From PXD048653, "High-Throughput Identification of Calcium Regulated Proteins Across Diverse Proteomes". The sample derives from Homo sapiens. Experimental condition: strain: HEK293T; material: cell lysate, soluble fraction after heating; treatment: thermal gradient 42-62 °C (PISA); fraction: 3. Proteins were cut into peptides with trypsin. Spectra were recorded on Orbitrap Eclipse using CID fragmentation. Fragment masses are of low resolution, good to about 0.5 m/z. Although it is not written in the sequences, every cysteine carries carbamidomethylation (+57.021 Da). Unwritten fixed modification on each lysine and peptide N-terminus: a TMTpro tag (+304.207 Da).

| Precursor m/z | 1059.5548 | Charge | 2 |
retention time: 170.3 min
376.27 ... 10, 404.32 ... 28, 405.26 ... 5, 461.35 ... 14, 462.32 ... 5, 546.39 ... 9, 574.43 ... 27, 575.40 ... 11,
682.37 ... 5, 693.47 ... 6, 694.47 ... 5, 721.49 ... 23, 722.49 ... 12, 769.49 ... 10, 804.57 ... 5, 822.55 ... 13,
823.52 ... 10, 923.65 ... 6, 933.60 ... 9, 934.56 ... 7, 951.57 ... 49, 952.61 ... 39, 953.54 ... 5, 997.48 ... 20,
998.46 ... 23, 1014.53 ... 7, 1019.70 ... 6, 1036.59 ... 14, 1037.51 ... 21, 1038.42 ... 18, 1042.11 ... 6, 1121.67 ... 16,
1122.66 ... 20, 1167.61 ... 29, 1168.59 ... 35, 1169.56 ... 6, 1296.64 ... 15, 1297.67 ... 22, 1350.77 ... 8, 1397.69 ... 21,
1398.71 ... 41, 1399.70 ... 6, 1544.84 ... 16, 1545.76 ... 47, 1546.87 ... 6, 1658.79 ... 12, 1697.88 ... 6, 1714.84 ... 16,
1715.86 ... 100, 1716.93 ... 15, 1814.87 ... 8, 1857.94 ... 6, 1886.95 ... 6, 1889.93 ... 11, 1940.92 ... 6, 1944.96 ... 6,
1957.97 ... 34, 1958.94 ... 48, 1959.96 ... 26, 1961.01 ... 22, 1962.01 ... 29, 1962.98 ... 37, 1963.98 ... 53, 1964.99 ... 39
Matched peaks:
| m/z | ion |
|---|---|
| 682.37 | y5 |
| 769.49 | y6 +S |
| 997.48 | y8 +PM |
| 1167.61 | y10 +IG |
| 1296.64 | y11 +E |
| 1397.69 | y12 +T |
| 1544.84 | y13 +F |
| 1714.84 | y15 +GL |
| 404.32 | b1 +V |
| 461.35 | b2 +G |
| 574.43 | b3 +L |
| 721.49 | b4 +F |
| 822.55 | b5 +T |
| 951.57 | b6 +E |
| 1121.67 | b8 +IG |
| 1037.51 | y9-NH3 |
| 1697.88 | y15-NH3 |
| 804.57 | b5-H2O |
| 933.60 | b6-H2O |
| 376.27 | a1 |
| 546.39 | a3 |
| 693.47 | a4 |
| 923.65 | a6 |
| 1036.59 | a7 or y9-H2O |
| 405.26 | b1 isotope |
| 462.32 | b2 isotope |
| 575.40 | b3 isotope |
| 722.49 | b4 isotope |
| 1038.42 | y9-NH3 isotope |
Ranked matches:
1. VGLFTEIGPMSCFISR, 99%
Monoisotopic mass: 2117.0974 Da | Mass error: -1.1 ppm | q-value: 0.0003 | Source protein: DNA-directed RNA polymerase II subunit RPB7 (POLR2G, P62487) | Location: 95-110 | Taxon: Homo sapiens | Precursor neutral mass: 2117.095 Da | Order not fixed by the main ion series: I7-G8, P9-M10, C12-R16